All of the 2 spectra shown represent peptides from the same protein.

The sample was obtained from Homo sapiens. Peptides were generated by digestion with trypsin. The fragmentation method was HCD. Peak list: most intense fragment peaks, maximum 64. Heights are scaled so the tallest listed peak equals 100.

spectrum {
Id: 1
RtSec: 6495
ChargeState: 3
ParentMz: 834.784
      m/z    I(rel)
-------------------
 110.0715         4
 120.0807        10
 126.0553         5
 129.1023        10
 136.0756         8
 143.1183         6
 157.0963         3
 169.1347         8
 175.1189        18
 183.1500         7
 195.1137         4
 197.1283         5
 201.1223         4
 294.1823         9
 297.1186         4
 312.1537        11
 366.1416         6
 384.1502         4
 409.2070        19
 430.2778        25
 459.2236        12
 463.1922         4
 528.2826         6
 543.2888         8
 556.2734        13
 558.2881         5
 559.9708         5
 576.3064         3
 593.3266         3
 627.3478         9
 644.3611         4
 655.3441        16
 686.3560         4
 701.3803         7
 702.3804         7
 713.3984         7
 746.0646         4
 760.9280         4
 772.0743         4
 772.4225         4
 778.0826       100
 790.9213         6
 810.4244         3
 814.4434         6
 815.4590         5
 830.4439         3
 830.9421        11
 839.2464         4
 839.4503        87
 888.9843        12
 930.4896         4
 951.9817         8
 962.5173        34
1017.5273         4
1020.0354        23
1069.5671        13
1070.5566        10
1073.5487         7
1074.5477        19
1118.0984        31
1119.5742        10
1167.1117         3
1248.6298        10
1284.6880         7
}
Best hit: GLPPVDFVPPIGVESREPADAAIR, probability 99%
Identified fragments: 120.0807 [F immonium], 129.1023 [internal GV-28], 143.1183 [a2], 157.0963 [internal GV], 169.1347 [internal PV-28], 175.1189 [y1], 195.1137 [internal PP], 197.1283 [internal PV], 294.1823 [internal PPV], 312.1537 [internal PVD], 409.2070 [internal PPVD], 430.2778 [y4], 459.2236 [internal PVDF], 528.2826 [y5-17], 543.2888 [y10(2+)], 556.2734 [internal PPVDF], 593.3266 [internal PPIGVE], 655.3441 [internal PPVDFV], 713.3984 [y7], 778.0826 [y22(3+)], 790.9213 [y15(2+)], 830.4439 [y16-18(2+)], 839.4503 [y16(2+)], 888.9843 [y17(2+)], 962.5173 [y18(2+)], 1020.0354 [y19(2+)], 1069.5671 [y20(2+)], 1118.0984 [y21(2+)]

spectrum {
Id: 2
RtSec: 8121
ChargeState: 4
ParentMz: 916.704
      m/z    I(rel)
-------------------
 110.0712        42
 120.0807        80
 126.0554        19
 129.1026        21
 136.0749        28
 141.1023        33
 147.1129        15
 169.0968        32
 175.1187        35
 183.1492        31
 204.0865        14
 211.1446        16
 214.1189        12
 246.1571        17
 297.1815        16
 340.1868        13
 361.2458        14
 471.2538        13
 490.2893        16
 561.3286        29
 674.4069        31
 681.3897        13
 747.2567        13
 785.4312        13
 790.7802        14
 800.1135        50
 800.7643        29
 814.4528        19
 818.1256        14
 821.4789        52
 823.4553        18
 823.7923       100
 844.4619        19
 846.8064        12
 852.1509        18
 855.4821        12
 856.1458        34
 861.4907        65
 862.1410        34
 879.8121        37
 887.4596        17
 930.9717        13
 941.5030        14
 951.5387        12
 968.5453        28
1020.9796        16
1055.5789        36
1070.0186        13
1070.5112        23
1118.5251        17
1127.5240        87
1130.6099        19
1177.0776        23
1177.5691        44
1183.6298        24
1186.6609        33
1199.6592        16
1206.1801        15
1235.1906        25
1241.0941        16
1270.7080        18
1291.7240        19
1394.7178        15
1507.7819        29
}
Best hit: VNGGYSGLRDVYLLHESYDDVQQSFFLAETLK, probability 99%
Identified fragments: 110.0712 [H immonium], 120.0807 [F immonium], 129.1026 [y1-18], 136.0749 [Y immonium], 147.1129 [y1], 214.1189 [b2], 361.2458 [y3], 490.2893 [y4], 561.3286 [y5], 674.4069 [y6], 821.4789 [y7], 887.4596 [b16(2+)], 930.9717 [b17(2+)], 968.5453 [y8], 1055.5789 [y9], 1070.0186 [b19(2+)], 1070.5112 [y18-17(2+)], 1118.5251 [b20-18(2+)], 1127.5240 [b20(2+)], 1177.0776 [b21(2+)], 1177.5691 [b21(2+) isotope], 1183.6298 [y10], 1241.0941 [b22(2+)], 1394.7178 [b13], 1507.7819 [b14]

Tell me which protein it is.
Mannosyl-oligosaccharide 1,2-alpha-mannosidase IA (MAN1A1, P33908).

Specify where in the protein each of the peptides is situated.
GLPPVDFVPPIGVESREPADAAIR (170-193), VNGGYSGLRDVYLLHESYDDVQQSFFLAETLK (581-612).

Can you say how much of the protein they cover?
A total of 56 of 653 residues (9%).